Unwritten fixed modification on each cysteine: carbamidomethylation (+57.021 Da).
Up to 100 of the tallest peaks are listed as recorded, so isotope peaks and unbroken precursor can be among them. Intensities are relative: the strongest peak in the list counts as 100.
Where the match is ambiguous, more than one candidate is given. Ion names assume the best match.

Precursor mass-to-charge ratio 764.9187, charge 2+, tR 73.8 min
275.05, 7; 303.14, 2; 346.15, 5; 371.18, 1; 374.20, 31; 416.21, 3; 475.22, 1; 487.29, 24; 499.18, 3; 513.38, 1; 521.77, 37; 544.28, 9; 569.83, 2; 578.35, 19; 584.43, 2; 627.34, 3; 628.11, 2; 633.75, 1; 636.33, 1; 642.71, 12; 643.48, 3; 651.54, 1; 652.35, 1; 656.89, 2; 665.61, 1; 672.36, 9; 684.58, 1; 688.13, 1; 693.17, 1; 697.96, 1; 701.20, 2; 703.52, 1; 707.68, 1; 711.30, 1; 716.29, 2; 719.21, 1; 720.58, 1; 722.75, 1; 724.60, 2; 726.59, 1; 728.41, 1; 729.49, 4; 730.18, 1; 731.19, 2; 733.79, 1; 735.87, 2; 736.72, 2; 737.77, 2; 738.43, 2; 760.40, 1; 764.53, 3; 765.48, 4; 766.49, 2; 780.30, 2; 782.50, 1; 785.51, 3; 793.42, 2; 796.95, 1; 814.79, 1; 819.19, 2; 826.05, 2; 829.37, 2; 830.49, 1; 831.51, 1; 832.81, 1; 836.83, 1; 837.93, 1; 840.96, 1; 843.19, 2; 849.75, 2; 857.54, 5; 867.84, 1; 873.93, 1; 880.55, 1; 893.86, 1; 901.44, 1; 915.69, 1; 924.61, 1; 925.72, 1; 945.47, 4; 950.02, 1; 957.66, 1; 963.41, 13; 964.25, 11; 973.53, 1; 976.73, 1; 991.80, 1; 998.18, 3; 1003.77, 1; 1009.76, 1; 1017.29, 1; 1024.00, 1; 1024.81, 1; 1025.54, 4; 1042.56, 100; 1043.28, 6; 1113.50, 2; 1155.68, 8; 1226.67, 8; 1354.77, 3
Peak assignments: 275.05 b2, 303.14 y2, 346.15 a3, 374.20 b3, 416.21 y3, 487.29 b4, 521.77 y8(2+), 544.28 y4, 578.35 y9(2+), 672.36 y5, 785.51 y6, 857.54 b7, 945.47 y7, 1025.54 y8-NH3, 1042.56 y8, 1113.50 b9, 1155.68 y9, 1226.67 b10, 1354.77 b11
Likeliest peptide: [+27.9949]-VFVLPCIQQIQR
Estimated probability: 0.90
Next best: -
Modified residues: formylation on the N-terminus
Elemental formula: C69H113N19O18S
Error: -0.2 ppm
Share of listed intensity explained: 63%

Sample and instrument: Organisms in this study: Mus musculus and Rattus norvegicus. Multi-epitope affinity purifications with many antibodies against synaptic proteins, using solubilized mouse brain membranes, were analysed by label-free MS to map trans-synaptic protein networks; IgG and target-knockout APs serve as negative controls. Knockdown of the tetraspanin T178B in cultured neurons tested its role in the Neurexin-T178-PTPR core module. Sample details: material: brain membrane fraction; treatment: affinity purification with anti-TAFA2; method: Orbitrap Elite, CID top10. For digestion, trypsin was used. Fragmentation = CID. Fragments were measured at unit resolution, so match them within 0.5 m/z.